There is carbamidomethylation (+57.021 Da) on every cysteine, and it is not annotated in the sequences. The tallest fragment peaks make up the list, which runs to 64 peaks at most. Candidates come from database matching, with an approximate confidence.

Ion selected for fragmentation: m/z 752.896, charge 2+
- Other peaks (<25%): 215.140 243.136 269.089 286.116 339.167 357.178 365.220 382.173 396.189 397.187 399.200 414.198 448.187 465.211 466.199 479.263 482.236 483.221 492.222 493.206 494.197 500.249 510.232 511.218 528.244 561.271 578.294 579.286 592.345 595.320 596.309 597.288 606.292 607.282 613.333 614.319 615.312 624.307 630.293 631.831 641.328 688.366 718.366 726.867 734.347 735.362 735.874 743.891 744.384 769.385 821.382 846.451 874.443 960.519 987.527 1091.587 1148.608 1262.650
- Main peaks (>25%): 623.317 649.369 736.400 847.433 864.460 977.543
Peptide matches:
#1 ELNGNIEAGLT[+27.9949]FAK (moderate)
Precursor neutral mass: 1503.777 Da
Peak annotations: 215.140 is a2 | 243.136 is b2 | 286.116 is NGN internal | 339.167 is b3-H2O | 357.178 is b3 | 365.220 is y3 | 396.189 is b4-H2O | 399.200 is LNGN internal | 414.198 is b4 | 500.249 is a5 | 510.232 is b5-H2O | 511.218 is b5-NH3 | 528.244 is b5 | 613.333 is a6 | 623.317 is b6-H2O | 624.307 is b6-NH3 | 631.831 is y12²⁺ | 641.328 is b6 | 688.366 is y13²⁺ | 718.366 is y7-NH3 | 743.891 is precursor-H2O²⁺ | 744.384 is precursor-NH3²⁺ | 846.451 is y8-H2O | 847.433 is y8-NH3 | 864.460 is y8 | 960.519 is y9-NH3 | 977.543 is y9 | 1091.587 is y10 | 1148.608 is y11 | 1262.650 is y12

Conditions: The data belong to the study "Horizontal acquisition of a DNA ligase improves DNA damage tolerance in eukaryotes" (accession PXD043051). Taxon: Adineta vaga. Sample details: material: whole animal soluble protein extract. The protease here was trypsin. The data come from timsTOF Pro.